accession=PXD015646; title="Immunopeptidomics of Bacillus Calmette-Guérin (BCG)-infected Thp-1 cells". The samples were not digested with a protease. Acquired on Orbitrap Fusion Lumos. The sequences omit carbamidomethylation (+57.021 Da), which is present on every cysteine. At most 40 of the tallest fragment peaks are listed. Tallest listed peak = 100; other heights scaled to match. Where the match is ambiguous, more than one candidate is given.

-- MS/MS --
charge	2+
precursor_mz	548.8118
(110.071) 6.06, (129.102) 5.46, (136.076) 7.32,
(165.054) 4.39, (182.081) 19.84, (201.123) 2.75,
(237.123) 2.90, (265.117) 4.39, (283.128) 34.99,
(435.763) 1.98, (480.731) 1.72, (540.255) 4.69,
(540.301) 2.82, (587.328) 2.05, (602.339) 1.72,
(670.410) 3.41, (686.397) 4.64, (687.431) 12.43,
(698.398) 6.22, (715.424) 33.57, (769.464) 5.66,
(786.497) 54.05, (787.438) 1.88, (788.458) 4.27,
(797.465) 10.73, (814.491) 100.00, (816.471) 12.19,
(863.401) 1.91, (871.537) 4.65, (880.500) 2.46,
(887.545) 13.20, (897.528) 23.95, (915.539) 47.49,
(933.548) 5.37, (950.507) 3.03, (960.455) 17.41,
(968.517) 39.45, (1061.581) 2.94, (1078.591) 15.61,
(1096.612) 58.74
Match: KPRYGLVTY
Reliability: almost certain, 99%
Molecular formula: C52H81N13O13
Monoisotopic mass: 1095.6077 Da
Precursor error: +1.2 ppm
Bond coverage: 5 of 8
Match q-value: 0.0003
Source protein: Complement factor B (CFB, P00751)
Protein positions: 306-314
Measured neutral mass: 1095.609 Da
Residues the ladder does not order: P2-G5
Identified fragments: [(136.076, "immonium Y"), (182.081, "y1"), (201.123, "internal VT"), (265.117, "y2-H2O"), (283.128, "y2"), (540.301, "precursor-NH3²⁺"), (587.328, "internal PRYGL"), (602.339, "b5"), (686.397, "internal PRYGLV"), (687.431, "a6"), (698.398, "b6-NH3"), (715.424, "b6"), (786.497, "a7"), (797.465, "b7-NH3"), (814.491, "b7"), (887.545, "a8"), (897.528, "b8-H2O"), (915.539, "b8"), (950.507, "y8-H2O"), (968.517, "y8"), (1096.612, "precursor")]